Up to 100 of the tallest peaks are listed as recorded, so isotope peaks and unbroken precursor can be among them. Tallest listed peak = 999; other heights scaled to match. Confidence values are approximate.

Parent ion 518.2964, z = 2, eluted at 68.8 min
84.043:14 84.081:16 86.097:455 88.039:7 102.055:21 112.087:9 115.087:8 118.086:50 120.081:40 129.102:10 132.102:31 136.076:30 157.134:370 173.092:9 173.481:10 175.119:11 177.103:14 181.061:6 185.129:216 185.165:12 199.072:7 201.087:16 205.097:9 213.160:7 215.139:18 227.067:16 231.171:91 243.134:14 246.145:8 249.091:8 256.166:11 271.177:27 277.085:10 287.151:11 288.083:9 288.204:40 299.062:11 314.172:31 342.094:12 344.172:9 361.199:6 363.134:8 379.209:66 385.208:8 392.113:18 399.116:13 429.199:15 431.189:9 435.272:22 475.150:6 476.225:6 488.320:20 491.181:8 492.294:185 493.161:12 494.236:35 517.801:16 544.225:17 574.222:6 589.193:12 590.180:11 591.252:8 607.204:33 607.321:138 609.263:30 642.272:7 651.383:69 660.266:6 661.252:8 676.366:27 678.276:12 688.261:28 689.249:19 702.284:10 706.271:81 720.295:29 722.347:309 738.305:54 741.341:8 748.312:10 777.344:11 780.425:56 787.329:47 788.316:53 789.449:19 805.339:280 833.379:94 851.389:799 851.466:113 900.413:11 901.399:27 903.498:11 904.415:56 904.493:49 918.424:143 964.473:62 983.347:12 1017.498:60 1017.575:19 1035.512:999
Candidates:
1) ALAEYSRLL (secure, 98%)
Formula: C47H78N12O14 | Precursor error: +2.1 ppm | Share of listed intensity explained: 25% | Bond coverage: 5 of 8 | From protein: Nonsense-mediated mRNA decay factor SMG9 (SMG9, Q9H0W8) | Position in protein: 511-519 | Taxon: Homo sapiens | Neutral mass: 1034.578 Da
Fragment matches:
84.043  immonium E-H2O
86.097  immonium L/I
102.055  immonium E
112.087  immonium R-NH3
132.102  y1
136.076  immonium Y
157.134  a2
185.129  b2
256.166  b3
385.208  b4
488.320  y4
651.383  y5
780.425  y6
851.466  y7
904.493  b8
Likely interfering peptide: ALEDDGFRL, charge 2, m/z 518.26; its peaks: y2 288.204, b3 314.172, b4 429.199, y3 435.272, y4 492.294, b5 544.225, y5 607.321, y6 722.347, b7 748.312, y7 851.389, b8 904.415, y8 964.473

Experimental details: This one is from Homo sapiens. Experimental condition: run type: fraction series; strain: SK-N-MC expressing HLA-A*02:01; material: cells; health: Ewing sarcoma; treatment: untreated; extract: HLA class I peptides (bb7.2 immunoprecipitation); fraction: 4. The analysis was done without digesting the sample with a protease. MS/MS acquired on Orbitrap Fusion.